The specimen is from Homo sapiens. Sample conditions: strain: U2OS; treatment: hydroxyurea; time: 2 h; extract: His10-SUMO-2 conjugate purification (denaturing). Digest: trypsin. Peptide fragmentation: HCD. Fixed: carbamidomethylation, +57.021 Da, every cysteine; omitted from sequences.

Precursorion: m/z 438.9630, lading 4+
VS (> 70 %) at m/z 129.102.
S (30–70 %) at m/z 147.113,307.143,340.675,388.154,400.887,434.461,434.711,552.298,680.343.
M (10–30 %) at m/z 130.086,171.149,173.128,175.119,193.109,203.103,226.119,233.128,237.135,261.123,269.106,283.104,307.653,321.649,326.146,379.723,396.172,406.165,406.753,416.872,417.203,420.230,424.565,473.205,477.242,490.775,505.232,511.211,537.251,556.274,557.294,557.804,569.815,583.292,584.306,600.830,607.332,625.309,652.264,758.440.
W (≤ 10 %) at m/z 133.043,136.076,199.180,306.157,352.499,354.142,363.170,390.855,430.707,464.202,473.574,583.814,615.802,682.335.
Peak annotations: 147.113 (y1 +K) | 307.143 (y2 +C) | 420.230 (y3 +I) | 583.292 (y4 +Y) | 680.343 (y5 +P) | 340.675 (y5²⁺) | 556.274 (y9²⁺) | 416.872 (y10³⁺ +H) | 269.106 (b2 +HM) | 406.165 (b3 +H) | 505.232 (b4 +V) | 321.649 (b5²⁺ +H) | 473.205 (b8²⁺ +TSD) | 537.251 (b9²⁺ +K) | 390.855 (b10³⁺ +P) | 129.102 (y1-H2O) | 130.086 (y1-NH3) | 615.802 (y10-H2O²⁺) | 388.154 (b3-H2O) | 363.170 (b6-H2O²⁺) | 464.202 (b8-H2O²⁺) | 477.242 (a4) | 434.461 (precursor-H2O⁴⁺) | 434.711 (precursor-NH3⁴⁺) | 233.128 (int PY-CO) | 237.135 (int HV) | 261.123 (int PY) | 326.146 (int HTS) | 133.043 (C(cam) immonium) | 136.076 (Y immonium) | 417.203 (y10³⁺ 13C)
Best hit: HMHVHTSDKPYICK
Reliability: fairly high, 85%
Competing matches: HMHVHTSDKPYLCK [very low, 15%]
I/L variants: identical fragment masses.
Elemental formula: C76H117N23O21S2
Calculated monoisotopic mass: 1751.8236 Da
Mass error: -0.4 ppm
Cleavages seen: 10 of 13
Measured neutral mass: 1751.823 Da
Residues whose order the peaks leave open: H1-M2, T6-D8